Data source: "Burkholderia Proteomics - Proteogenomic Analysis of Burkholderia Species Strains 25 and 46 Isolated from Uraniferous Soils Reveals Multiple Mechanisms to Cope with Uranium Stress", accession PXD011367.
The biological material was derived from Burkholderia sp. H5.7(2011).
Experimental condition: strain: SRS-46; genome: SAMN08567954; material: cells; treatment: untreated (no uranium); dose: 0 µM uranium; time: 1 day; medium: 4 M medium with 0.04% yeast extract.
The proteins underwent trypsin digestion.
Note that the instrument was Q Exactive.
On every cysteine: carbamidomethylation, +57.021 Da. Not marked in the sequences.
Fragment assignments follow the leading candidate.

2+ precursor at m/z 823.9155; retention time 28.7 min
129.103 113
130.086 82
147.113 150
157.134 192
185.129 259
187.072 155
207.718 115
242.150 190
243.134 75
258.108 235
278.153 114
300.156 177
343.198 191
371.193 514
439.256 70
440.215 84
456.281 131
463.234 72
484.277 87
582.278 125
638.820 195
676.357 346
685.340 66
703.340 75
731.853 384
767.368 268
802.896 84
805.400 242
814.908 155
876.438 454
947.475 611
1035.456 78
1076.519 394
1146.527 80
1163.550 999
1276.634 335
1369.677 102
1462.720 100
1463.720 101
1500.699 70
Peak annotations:
1163.550	y12+
947.475	y10+
371.193	b4+
876.438	y9+
1076.519	y11+
731.853	y15++
676.357	y7+
1276.634	y13+
767.368	y16++
185.129	b2+
805.400	y8+
258.108	internal AGE
638.820	y13++
157.134	a2+
343.198	a4+
242.150	b3+
300.156	internal GEL
814.908	p-H2O++
187.072	internal GE
147.113	y1+
456.281	a5+
582.278	y12++
278.153	y2+
129.103	y1-H2O+
1369.677	b15+
484.277	b5+
130.086	y1-NH3+
1146.527	y12-NH3+
703.340	y14++
243.134	internal EL
463.234	y5+
685.340	b15++
Proposed sequence: LAGELSEAAEGRGGAMK
Certainty: high
Other possibilities: none found
Formula: C67H115N21O25S | Matched intensity: 91% | Bond coverage: 13 of 16 | Observed mass: 1645.816 Da | Residues the ladder does not order: G11-R12, G13-A15